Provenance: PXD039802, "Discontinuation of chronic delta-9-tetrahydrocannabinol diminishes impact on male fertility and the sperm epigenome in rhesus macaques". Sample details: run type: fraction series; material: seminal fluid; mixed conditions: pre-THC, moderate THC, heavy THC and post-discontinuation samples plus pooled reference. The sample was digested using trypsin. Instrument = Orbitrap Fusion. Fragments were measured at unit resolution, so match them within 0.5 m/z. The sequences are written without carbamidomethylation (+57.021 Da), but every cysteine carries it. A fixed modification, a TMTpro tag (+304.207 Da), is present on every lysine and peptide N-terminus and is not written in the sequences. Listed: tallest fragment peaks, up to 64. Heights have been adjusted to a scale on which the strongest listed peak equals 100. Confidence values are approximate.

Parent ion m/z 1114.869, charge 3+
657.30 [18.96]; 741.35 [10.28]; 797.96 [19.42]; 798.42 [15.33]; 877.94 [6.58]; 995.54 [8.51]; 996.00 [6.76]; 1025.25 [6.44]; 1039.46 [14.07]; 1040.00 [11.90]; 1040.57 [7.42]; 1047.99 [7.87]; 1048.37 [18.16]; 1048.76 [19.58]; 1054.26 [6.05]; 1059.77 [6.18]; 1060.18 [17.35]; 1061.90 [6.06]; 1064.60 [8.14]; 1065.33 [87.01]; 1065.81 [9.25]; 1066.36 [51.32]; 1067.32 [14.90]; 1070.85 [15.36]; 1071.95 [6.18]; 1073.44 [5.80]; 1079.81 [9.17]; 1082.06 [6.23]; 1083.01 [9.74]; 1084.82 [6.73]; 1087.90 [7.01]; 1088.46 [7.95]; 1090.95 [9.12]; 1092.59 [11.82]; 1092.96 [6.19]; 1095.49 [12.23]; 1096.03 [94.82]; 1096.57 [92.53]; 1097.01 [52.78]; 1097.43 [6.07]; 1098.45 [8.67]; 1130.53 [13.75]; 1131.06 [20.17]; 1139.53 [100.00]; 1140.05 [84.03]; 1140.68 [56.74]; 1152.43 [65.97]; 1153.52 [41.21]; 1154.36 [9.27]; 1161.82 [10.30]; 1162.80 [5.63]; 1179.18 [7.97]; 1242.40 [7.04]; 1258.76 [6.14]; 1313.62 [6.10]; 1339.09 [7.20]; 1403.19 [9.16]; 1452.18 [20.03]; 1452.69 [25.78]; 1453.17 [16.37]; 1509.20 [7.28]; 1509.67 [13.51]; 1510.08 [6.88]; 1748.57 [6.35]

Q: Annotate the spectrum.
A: 1065.33 = y9, 1152.43 = y10, 1748.57 = y14, 1070.85 = b3, 1313.62 = b5, 657.30 = b5²⁺, 741.35 = b7²⁺, 797.96 = b8²⁺, 877.94 = b9²⁺, 1039.46 = b11²⁺, 1096.03 = b12²⁺, 1139.53 = b13²⁺, 1403.19 = b18²⁺, 1452.69 = b19²⁺, 1509.67 = b20²⁺, 1048.37 = y9-NH3, 1130.53 = b13-H2O²⁺, 1179.18 = b14-H2O²⁺, 1071.95 = b3 13C, 1153.52 = y10 13C

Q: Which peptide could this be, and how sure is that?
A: KFWQDPALCCYLSPGDEQVNCF
Confidence: confident, 99%

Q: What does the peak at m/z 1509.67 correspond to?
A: m/z 1509.67 is b20²⁺: the first 20 residues (KFWQDPALCCYLSPGDEQVN), charge 2+.

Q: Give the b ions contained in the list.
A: b3, b5, b7, b8, b9, b11, b12, b13, b18, b19 and b20.